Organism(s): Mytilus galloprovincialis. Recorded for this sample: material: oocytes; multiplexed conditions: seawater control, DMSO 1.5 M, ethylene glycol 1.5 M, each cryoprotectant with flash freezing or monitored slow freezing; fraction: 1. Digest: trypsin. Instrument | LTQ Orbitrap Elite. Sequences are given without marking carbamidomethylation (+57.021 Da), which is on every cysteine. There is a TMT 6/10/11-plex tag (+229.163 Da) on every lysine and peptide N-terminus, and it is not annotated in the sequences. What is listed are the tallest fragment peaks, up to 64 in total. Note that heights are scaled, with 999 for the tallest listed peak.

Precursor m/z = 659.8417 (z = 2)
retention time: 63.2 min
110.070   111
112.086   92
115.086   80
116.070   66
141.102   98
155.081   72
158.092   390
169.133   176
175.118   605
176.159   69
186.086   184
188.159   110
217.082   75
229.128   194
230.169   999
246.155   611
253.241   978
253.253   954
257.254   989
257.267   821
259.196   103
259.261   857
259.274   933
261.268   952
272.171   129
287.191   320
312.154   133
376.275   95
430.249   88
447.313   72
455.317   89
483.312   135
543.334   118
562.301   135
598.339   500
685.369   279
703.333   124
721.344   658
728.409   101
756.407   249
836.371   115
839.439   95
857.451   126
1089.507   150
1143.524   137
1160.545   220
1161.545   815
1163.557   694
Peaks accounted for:
| m/z | ion |
|---|---|
| 112.086 | immonium R-NH3 |
| 158.092 | y1-NH3 |
| 175.118 | y1 |
| 229.128 | y2-NH3 |
| 230.169 | tag ion |
| 246.155 | y2 |
| 259.196 | a1 |
| 287.191 | b1 |
| 312.154 | int. PVD |
| 455.317 | a3 |
| 483.312 | b3 |
| 598.339 | b4 |
| 685.369 | b5 |
| 703.333 | y7-H2O |
| 721.344 | y7 |
| 728.409 | a6 |
| 756.407 | b6 |
| 836.371 | y8 |
| 839.439 | b7-H2O |
| 857.451 | b7 |
Peptide: GPVDSATSEAR [secure, 99%]
Modifications: only the fixed ones | Formula: C51[13C]4H92N15[15N]O21 | Calculated mass: 1317.6727 Da | Error: -3.0 ppm | Matched intensity: 37% | Bonds covered: 8 of 10 | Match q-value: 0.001 | Protein match: Plexin A (MGAL_10B065273, A0A8B6D8T9) | Position in protein: 1484-1494 | Organism: Mytilus galloprovincialis | Measured neutral mass: 1317.669 Da | Residues whose order the peaks leave open: P2-V3, S8-E9